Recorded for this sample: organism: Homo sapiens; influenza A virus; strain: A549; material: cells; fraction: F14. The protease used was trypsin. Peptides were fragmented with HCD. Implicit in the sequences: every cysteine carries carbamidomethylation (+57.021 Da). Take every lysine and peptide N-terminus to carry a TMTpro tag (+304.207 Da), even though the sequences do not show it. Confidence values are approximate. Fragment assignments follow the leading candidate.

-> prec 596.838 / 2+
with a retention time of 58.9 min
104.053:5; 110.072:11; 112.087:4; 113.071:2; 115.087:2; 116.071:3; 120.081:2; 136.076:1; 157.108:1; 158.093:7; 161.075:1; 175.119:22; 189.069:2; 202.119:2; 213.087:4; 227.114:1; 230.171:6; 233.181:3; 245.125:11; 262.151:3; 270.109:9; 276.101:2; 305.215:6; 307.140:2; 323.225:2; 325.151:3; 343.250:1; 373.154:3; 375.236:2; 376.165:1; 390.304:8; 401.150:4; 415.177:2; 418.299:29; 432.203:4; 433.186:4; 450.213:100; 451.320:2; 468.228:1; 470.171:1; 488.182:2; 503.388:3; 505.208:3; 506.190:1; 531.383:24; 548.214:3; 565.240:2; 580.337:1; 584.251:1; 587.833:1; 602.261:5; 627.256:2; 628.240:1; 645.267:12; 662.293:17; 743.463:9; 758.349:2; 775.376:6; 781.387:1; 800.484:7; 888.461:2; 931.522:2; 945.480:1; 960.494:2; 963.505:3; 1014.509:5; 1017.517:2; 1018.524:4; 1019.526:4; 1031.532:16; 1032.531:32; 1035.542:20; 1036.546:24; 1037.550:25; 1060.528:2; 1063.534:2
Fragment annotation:
104.053,Imm-M
112.087,Imm-R-NH3
157.108,y1-H2O
158.093,y1-NH3
161.075,internal GM-CO
175.119,y1
189.069,internal GM
213.087,internal PD
245.125,y2-NH3
262.151,y2
270.109,internal PDG
276.101,internal GMS
305.215,tag ion
376.165,y3-NH3
390.304,a1
401.150,internal PDGM
418.299,b1
432.203,y4-H2O
433.186,y4-NH3
450.213,y4
488.182,internal PDGMS
503.388,a2
531.383,b2
548.214,y5-NH3
565.240,y5
587.833,precursor-H2O++
645.267,y6-NH3
662.293,y6
743.463,b4
758.349,y7-NH3
775.376,y7
800.484,b5
931.522,b6
What it could be:
1. LIPDGMSR (prob. 99%)
Modifications: only the fixed ones; Chemical formula: C45[13C]7H90N12[15N]2O15S; Calculated mass: 1191.6606 Da; Explained intensity: 60%; Bond coverage: 7 of 7; Protein match: Protein furry homolog-like (FRYL, O94915); Location: 567-574; Protein's organism: Homo sapiens; Precursor neutral mass: 1191.661 Da; Order taken from the database: none